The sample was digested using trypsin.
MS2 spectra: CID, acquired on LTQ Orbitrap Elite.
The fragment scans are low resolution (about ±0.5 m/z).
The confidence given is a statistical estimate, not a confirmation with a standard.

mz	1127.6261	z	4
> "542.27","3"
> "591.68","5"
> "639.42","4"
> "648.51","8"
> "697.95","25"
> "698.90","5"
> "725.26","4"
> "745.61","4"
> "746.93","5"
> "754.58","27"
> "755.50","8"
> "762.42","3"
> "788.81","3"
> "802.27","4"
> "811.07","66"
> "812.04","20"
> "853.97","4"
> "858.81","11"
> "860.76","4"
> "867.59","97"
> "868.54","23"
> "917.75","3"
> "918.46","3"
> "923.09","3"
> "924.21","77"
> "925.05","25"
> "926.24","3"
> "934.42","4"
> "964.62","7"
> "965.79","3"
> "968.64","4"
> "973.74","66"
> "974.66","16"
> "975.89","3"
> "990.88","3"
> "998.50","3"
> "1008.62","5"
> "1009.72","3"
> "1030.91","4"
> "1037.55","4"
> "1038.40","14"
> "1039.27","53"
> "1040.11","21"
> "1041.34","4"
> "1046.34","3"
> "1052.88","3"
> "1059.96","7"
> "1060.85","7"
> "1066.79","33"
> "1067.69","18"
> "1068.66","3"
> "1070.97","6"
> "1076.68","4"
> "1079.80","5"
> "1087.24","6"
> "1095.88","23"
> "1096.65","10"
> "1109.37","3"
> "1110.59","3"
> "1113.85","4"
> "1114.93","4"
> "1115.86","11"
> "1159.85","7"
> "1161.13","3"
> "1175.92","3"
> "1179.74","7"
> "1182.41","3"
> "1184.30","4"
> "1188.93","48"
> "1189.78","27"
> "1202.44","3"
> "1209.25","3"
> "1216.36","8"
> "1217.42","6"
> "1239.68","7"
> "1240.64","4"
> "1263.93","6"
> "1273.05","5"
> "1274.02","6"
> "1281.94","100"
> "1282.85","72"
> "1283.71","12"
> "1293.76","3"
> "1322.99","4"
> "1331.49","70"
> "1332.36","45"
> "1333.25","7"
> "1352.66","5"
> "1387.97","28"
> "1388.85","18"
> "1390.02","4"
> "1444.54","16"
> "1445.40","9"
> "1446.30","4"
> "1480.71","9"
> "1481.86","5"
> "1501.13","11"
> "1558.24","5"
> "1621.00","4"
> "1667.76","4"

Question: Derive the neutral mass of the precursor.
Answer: Evaluating 4 × (m/z − 1.00728) gives 4506.475 Da.

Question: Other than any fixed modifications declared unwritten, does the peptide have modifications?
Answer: Affirmative: carbamidomethylation on C7.

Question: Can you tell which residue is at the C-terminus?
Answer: Lysine [K].

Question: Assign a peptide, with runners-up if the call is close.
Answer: ERAGHTC(cam)EAAVIVILILVWEGIPLSLADKLYSELTETLRK - 0.99

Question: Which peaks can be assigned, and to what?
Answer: 697.95 b13(2+), 754.58 b14(2+) or b20(3+), 811.07 b15(2+) or b22(3+), 867.59 b16(2+), 924.21 b17(2+), 973.74 b18(2+), 1039.27 y18(2+), 1066.79 b19(2+), 1076.68 y9, 1095.88 y19(2+), 1182.41 b11, 1188.93 y21(2+), 1216.36 b22(2+), 1239.68 y10, 1240.64 y10 iso1, 1281.94 y22(2+), 1331.49 y23(2+), 1352.66 y11, 1387.97 y24(2+), 1444.54 y25(2+), 1480.71 y12, 1481.86 y12 iso1, 1501.13 y26(2+), 1621.00 b15

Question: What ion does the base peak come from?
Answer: The ion at m/z 1281.94 is y22(2+), corresponding to the last 22 residues (WEGIPLSLADKLYSELTETLRK), charge 2+.

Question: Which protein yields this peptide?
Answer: Methylcytosine dioxygenase TET2 (TET2, Q6N021), residues 1215 to 1254.